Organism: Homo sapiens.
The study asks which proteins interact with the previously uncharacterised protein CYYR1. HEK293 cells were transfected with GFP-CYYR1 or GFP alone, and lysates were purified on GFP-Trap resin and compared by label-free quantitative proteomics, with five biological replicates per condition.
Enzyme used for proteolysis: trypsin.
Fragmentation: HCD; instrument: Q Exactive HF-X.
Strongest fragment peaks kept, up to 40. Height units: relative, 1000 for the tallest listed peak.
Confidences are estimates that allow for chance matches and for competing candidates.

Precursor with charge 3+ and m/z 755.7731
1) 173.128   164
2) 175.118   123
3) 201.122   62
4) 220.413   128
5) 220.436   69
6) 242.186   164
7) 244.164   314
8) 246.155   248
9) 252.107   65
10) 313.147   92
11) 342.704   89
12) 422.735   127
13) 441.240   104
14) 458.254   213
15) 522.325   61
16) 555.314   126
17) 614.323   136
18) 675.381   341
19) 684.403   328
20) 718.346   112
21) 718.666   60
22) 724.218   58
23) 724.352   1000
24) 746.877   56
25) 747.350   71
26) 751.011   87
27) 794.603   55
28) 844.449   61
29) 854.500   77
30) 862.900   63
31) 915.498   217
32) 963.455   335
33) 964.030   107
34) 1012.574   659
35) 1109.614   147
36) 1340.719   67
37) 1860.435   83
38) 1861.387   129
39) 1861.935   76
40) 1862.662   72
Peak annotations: y2 +PK (244.164); y6 (684.403); y6(2+) (342.704); y8 +GL (854.500); y10 +SA (1012.574); y11 +P (1109.614); y11(2+) (555.314); y18(2+) (915.498); y19(2+) +P (964.030); y20(3+) +P (675.381); b2 +LK (242.186); internal PSQ (313.147); internal PSQK (441.240); internal PPTLI (522.325)
Likeliest peptide: LKPPTLIHGQAPSAGLPSQKPK (0.90)
Mods: none
Calculated monoisotopic mass: 2264.3005 Da
Backbone bonds with an ion: 8 of 21
Protein's organism: Homo sapiens
Order not shown by the fragments: L1-K2, T5-A11, S13-A14, G15-L16, P17-K20, P21-K22